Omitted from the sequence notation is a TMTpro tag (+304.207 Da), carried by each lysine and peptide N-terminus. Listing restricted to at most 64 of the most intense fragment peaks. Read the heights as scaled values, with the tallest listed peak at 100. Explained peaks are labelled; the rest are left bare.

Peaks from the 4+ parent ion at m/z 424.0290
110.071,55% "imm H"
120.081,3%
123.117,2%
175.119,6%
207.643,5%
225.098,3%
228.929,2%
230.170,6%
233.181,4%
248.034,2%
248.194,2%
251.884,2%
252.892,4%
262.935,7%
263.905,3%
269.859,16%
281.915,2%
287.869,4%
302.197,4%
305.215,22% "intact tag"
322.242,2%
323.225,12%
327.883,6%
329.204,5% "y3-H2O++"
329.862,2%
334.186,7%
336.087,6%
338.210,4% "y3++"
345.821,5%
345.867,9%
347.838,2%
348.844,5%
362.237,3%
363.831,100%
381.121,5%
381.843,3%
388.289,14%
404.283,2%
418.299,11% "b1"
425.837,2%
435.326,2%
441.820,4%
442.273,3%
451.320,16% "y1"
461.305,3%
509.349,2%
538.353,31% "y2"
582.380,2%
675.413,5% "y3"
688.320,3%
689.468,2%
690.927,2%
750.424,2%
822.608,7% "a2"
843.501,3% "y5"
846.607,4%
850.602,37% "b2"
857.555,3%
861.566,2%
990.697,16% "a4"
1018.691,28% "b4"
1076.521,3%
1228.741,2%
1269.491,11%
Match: LKPAHSK, 98%
Calculated mass: 1692.0868 Da
Precursor error: +0.0 ppm
Cleavages seen: 5 of 6
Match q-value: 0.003
Observed mass: 1692.087 Da

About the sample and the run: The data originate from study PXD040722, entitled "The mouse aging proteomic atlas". The sample analysed here came from Mus musculus. Protease used: trypsin. The peptides were measured on Orbitrap Fusion Lumos.